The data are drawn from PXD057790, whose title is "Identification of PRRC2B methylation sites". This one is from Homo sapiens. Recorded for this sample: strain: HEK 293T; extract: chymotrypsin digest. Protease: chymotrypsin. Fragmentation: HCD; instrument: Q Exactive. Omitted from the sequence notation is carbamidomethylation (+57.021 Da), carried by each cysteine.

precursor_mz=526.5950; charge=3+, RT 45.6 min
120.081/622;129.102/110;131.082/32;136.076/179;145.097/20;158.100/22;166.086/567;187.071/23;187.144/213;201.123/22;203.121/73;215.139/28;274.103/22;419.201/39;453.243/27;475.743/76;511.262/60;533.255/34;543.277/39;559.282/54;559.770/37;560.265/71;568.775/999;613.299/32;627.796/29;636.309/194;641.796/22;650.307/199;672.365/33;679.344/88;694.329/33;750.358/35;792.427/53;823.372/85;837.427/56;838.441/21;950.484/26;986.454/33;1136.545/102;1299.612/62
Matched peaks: 120.081 immonium F; 136.076 immonium Y; 166.086 y1+; 187.071 b2+; 201.123 int. LS; 511.262 b9++; 559.770 b10-H2O++; 560.265 b10-NH3++; 568.775 b10++; 641.796 b11-NH3++; 650.307 b11++; 1136.545 b10+; 1299.612 b11+
Leading candidate: ADLSHNRLNDYIF
Confidence: 90%
Modified residues: none; Chemical formula: C70H104N20O22; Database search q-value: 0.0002; Observed mass: 1576.763 Da